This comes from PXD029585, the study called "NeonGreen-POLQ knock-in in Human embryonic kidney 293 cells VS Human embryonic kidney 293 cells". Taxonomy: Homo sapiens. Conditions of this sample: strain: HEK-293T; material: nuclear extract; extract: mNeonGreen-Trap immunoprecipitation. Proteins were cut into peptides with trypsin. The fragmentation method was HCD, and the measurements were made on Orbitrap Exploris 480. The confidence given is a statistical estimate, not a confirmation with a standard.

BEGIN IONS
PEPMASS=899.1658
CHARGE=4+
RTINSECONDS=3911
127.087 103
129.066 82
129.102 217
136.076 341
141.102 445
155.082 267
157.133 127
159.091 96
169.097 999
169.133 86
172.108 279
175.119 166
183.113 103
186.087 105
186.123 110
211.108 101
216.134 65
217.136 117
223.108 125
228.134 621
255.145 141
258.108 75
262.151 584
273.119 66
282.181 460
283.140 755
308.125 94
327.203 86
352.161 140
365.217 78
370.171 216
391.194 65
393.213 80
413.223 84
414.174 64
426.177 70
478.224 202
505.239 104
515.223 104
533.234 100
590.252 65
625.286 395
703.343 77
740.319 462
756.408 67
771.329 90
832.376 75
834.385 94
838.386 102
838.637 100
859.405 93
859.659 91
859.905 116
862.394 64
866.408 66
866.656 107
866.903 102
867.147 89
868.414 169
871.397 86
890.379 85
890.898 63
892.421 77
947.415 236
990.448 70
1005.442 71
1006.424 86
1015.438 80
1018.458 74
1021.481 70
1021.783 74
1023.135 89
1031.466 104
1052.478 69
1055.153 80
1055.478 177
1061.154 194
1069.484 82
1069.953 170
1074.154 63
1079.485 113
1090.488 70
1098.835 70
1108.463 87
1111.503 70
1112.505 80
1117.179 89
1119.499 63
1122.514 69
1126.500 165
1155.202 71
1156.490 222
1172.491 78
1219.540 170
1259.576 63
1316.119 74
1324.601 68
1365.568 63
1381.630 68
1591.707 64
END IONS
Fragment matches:
| m/z | ion |
|---|---|
| 175.119 | y1 |
| 262.151 | y2 |
| 391.194 | y3 |
| 478.224 | y4 |
| 625.286 | y5 |
| 740.319 | y6 |
| 868.414 | y7 |
| 1031.466 | y8 |
| 1365.568 | y12 |
| 890.379 | y16++ |
| 1156.490 | y21++ |
| 771.329 | y21+++ |
| 1055.478 | y29+++ |
| 228.134 | b2 |
| 327.203 | b3 |
| 990.448 | b28+++ |
| 1111.503 | b31+++ |
| 1006.424 | y18-H2O++ |
| 211.108 | b2-NH3 |
| 273.119 | int. GQS |
| 282.181 | int. PAI |
| 283.140 | int. PGQ |
| 308.125 | int. SYG |
| 370.171 | int. PGQS |
| 533.234 | int. PGQSY |
| 590.252 | int. PGQSYG |
| 136.076 | Imm-Y |
Top hit: LNVCVS(-h2o)KQPAIM(ox)PGQSYGLEDGSCSYKDFSESR (confidence 0.30) / anything else (confidence 0.70)
Observed mass: 3592.634 Da